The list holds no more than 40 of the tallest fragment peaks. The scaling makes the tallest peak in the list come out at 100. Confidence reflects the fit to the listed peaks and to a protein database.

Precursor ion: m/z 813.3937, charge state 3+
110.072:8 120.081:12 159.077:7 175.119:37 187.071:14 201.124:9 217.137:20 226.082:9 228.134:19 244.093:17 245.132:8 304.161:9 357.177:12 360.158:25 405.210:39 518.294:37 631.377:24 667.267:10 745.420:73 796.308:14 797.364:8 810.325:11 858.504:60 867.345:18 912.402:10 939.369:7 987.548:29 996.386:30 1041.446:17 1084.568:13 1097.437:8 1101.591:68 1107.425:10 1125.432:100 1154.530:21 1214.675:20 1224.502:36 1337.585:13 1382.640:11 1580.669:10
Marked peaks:
mz,ion
175.119,y(1) +R
304.161,y(2) +E
405.210,y(3) +T
518.294,y(4) +L
631.377,y(5) +L
745.420,y(6) +N
858.504,y(7) +L
987.548,y(8) +E
1101.591,y(9) +N
1214.675,y(10) +L
187.071,b(2) +GE
667.267,b(6)
796.308,b(7) +E
867.345,b(8) +A
996.386,b(9) +E
1125.432,b(10) +E
1224.502,b(11) +V
1337.585,b(12) +L
1580.669,b(14) +NE
1084.568,y(9)-NH3
1107.425,b(10)-H2O
159.077,a(2)
1097.437,a(10)
226.082,internal-NE-H2O
228.134,internal-LN
244.093,internal-NE
357.177,internal-LNE
110.072,imm H
Leading candidate: GEEVDHEAEEVLNELNLLTER
Certainty: firm, 99%
Modifications: none; Elemental formula: C102H164N28O41; Calculated mass: 2437.1609 Da; Precursor error: -0.7 ppm; Matched intensity: 82%; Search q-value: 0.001; Observed mass: 2437.159 Da; Specificity: one end was not made by the enzyme

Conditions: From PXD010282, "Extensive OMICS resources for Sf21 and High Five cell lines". Species in the dataset: Spodoptera frugiperda and Trichoplusia ni. Enzymatic digestion was performed using trypsin. The software merged each recognised isotope cluster into one peak at charge 1.